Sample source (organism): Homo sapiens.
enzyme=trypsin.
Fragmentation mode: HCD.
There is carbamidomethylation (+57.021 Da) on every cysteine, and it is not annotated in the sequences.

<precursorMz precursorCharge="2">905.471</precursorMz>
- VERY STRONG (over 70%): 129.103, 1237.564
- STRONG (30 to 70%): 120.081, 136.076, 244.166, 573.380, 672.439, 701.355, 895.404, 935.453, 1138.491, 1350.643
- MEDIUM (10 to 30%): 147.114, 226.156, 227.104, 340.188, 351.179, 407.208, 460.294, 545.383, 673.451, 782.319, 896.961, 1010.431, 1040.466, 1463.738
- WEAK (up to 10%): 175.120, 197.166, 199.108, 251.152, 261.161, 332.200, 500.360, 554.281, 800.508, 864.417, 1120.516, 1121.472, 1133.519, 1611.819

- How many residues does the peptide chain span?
  It has 15 residues.

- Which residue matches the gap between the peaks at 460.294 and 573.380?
  The step is 113.086; leucine or isoleucine (L/I) has residue mass 113.084 and matches it.

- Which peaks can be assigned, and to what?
  y1 +R 175.120, y3 +TM 407.208, y6 +MED 782.319, y7 +I 895.404, y8 +D 1010.431, y9 +Q 1138.491, y10 +V 1237.564, y11 +L 1350.643, y12 +L 1463.738, b4 460.294, b5 +L 573.380, b7 +VQ 800.508, y9-NH3 1121.472, a5 545.383, prec-NH3++ 896.961, FL internal 261.161, AFL internal 332.200, Imm-F 120.081

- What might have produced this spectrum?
  - KAFLLVQDIMEDTMR, firm

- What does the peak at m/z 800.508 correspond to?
  m/z 800.508 corresponds to b7, i.e. the first 7 residues (KAFLLVQ), charge 1+.

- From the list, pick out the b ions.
  b4, b5 and b7.